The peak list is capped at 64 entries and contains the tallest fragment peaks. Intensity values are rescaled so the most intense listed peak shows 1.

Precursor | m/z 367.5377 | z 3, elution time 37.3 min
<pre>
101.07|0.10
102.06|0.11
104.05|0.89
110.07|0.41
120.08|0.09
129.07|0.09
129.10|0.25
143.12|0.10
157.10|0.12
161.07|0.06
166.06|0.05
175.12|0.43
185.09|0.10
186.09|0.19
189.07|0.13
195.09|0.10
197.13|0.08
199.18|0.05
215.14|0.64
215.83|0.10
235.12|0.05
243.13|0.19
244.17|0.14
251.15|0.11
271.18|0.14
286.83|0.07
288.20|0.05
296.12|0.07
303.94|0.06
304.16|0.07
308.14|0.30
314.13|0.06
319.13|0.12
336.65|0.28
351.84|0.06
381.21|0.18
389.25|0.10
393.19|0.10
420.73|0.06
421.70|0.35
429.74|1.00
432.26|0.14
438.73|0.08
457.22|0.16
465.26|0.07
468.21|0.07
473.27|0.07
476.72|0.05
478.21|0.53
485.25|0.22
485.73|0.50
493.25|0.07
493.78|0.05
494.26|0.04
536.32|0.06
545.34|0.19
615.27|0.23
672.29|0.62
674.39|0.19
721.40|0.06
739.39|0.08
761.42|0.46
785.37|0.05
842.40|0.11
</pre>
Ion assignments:
175.12: y1 +R
304.16: y2 +E
432.26: y3 +K
545.34: y4 +L
674.39: y5 +E
761.42: y6 +S
381.21: y6++
429.74: y7++ +P
286.83: y7+++
494.26: y8++ +E
243.13: b2 +LE
420.73: y7-H2O++
485.25: y8-H2O++
215.14: a2
296.12: EPS-H2O internal
314.13: EPS internal
102.06: imm. E
Suggested sequence: LEPSELKER, confident
PTMs: none
Monoisotopic mass: 1099.5873 Da
Precursor mass error: +3.6 ppm
Backbone bonds with an ion: 8 of 8
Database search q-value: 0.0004
Order taken from the database: none
Probable co-eluting peptide: MGAGLGHGMDR/3 at m/z 367.84, with b2 189.07, y4 478.21, y5 615.27, y6 672.29, y7 785.37, y8 842.40

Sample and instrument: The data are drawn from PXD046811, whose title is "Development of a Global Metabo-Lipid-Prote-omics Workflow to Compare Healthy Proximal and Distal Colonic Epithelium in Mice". Species of origin: Mus musculus. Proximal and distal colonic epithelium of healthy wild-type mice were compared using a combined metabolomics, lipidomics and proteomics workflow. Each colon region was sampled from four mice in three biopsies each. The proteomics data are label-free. Sample conditions: genotype: wild type; health: healthy. Protease: trypsin. Fragmentation by HCD; spectra measured on Q Exactive HF-X.